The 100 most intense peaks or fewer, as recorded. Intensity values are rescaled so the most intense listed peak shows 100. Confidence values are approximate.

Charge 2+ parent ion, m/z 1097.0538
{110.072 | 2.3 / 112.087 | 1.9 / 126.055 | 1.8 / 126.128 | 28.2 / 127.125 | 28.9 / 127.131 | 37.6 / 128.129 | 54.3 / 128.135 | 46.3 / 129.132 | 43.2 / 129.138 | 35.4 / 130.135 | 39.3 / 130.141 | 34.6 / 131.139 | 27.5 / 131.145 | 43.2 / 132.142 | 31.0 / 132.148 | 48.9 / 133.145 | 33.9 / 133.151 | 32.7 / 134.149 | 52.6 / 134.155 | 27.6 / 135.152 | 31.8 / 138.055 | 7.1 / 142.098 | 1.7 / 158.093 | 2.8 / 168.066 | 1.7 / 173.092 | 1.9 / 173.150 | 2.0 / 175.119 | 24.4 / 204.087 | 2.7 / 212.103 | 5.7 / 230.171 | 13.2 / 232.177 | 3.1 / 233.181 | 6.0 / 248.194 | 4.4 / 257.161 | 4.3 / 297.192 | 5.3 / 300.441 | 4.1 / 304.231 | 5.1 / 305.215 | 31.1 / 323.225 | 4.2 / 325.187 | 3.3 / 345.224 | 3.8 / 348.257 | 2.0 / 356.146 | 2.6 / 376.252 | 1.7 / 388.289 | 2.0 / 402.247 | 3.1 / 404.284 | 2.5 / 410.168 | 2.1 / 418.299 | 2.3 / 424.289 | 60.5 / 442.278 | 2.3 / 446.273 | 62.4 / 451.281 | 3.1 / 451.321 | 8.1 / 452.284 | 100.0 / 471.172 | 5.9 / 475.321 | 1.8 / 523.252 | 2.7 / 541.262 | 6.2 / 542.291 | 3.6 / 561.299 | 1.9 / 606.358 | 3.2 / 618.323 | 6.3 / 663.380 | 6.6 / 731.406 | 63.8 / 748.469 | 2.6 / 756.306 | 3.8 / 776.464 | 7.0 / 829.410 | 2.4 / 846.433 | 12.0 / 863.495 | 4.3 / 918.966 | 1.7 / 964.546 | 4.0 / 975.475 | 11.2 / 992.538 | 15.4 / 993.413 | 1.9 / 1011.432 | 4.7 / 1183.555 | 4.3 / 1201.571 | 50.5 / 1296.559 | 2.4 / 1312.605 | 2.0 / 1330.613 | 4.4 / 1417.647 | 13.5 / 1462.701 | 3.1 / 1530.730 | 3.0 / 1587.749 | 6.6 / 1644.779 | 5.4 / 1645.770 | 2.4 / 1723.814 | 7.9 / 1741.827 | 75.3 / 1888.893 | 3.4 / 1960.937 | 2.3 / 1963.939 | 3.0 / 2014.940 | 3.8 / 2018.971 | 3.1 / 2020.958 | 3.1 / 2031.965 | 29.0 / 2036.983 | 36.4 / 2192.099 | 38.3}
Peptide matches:
#1 [TMTpro]-FPGGLSEPEEDIGDTAVR: 0.99
Mods: a TMTpro tag on the N-terminus | Formula: C89[13C]7H150N22[15N]2O34 | Calculated monoisotopic mass: 2192.0922 Da | Mass error: +0.4 ppm | Intensity explained: 85% | Bonds covered: 15 of 17 | Protein: Nucleoside diphosphate-linked moiety X motif 6 (NUDT6, P53370) | Position in protein: 173-190 | Species: Homo sapiens | Measured neutral mass: 2192.093 Da
Labelled peaks: 112.087: imm(R-NH3); 126.128: reporter; 127.125: reporter; 127.131: reporter; 128.129: reporter; 128.135: reporter; 129.132: reporter; 129.138: reporter; 130.135: reporter; 130.141: reporter; 131.139: reporter; 131.145: reporter; 132.142: reporter; 132.148: reporter; 133.145: reporter; 133.151: reporter; 134.149: reporter; 134.155: reporter; 135.152: reporter; 158.093: y1-NH3; 173.092: internal TA; 175.119: y1; 212.103: internal PGG; 257.161: y2-NH3; 305.215: intact tag; 325.187: internal PGGL; 345.224: y3; 356.146: internal EPE; 424.289: a1; 446.273: y4; 452.284: b1; 471.172: internal PEED; 541.262: internal PGGLSE; 561.299: y5; 606.358: b3; 618.323: y6; 663.380: b4; 731.406: y7; 748.469: a5; 776.464: b5; 829.410: y8-NH3; 846.433: y8; 863.495: b6; 964.546: a7; 975.475: y9; 992.538: b7; 1183.555: y11-H2O; 1201.571: y11; 1312.605: y12-H2O; 1330.613: y12; 1417.647: y13; 1462.701: b11; 1530.730: y14; 1587.749: y15; 1644.779: y16; 1645.770: y16 M+1; 1723.814: y17-H2O; 1741.827: y17

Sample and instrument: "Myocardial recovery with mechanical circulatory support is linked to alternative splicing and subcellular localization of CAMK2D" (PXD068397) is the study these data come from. The origin of the sample is Homo sapiens. Peptides were produced with trypsin as the protease. Instrument | Q Exactive HF-X. Where isotope peaks gave a fragment's charge, it was converted to its singly charged m/z.